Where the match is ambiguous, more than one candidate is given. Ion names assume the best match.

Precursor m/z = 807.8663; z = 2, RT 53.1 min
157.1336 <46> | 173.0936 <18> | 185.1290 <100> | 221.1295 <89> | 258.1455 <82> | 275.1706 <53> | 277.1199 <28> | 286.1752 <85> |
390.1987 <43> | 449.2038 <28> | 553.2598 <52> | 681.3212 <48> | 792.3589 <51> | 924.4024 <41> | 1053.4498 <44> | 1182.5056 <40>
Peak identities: 275.1706 y2 +QK; 390.1987 y3 +D; 553.2598 y4 +Y; 681.3212 y6 +GA; 924.4024 y8 +DQ; 1053.4498 y9 +E; 1182.5056 y10 +E; 185.1290 b2 +IA; 286.1752 b3 +T; 258.1455 y2-NH3; 792.3589 y7-NH3; 157.1336 a2; 173.0936 internal AT; 277.1199 internal FE; 449.2038 internal ATFE
Match: IATFEEDQGAYDQK (prob. 99%)
Mods: none; Calculated mass: 1613.7209 Da; Backbone bonds with an ion: 9 of 13

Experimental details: Proteins were digested with trypsin. Data acquired on Q Exactive.